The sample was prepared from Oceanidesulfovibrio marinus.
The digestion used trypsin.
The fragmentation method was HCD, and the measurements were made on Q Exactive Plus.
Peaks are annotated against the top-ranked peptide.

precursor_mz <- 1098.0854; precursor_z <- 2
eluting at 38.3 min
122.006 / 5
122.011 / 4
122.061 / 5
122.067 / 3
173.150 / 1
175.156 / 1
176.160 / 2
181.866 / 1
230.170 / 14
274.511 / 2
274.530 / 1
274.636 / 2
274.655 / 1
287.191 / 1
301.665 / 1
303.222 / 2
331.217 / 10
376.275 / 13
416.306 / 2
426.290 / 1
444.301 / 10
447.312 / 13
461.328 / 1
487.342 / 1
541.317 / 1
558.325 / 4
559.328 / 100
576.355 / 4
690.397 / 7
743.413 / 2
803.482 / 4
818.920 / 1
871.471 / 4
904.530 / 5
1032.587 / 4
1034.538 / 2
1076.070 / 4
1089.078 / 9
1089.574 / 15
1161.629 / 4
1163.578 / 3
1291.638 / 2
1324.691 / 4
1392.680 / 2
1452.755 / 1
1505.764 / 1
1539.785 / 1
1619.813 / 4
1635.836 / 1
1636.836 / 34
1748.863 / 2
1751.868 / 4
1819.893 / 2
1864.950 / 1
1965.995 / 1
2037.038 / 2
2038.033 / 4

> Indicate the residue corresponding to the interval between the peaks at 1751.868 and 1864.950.
Spacing 113.082 -> leucine or isoleucine (L/I), residue mass 113.084.

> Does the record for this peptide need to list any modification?
Yes, modified as follows: a TMT 6/10/11-plex tag on the N-terminus and a TMT 6/10/11-plex tag on K15.

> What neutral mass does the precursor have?
Applying (m/z − 1.00728) × 2 yields 2194.156 Da.

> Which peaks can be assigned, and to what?
intact tag (230.170), a1 (303.222), b1 (331.217), y1 (376.275), a2 (416.306), b2-H2O (426.290), b2 (444.301), y2 (447.312), b3-H2O (541.317), b3 (559.328), y3 (576.355), y4 (690.397), b5 (743.413), y5 (803.482), y12^2+ (818.920), b6 (871.471), y6 (904.530), y7 (1032.587), b7 (1034.538), precursor-H2O^2+ (1089.078), precursor-NH3^2+ (1089.574), y8 (1161.629), b8 (1163.578), b9 (1291.638), y9 (1324.691), b10 (1392.680), y10 (1452.755), b11 (1505.764), y11 (1539.785), b12 (1619.813), y12 (1636.836), b13 (1748.863), y13 (1751.868), b14 (1819.893), y14 (1864.950)

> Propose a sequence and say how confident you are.
[TMT6plex]-TIDPSQYEQTLNEAK[TMT6plex]
Probability correct: 99%

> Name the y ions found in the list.
y1, y2, y3, y4, y5, y6, y7, y8, y9, y10, y11, y12, y13 and y14.

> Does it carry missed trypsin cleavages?
Zero.

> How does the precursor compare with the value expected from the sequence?
From the calculated m/z, 1098.0834, an error of +1.8 ppm follows.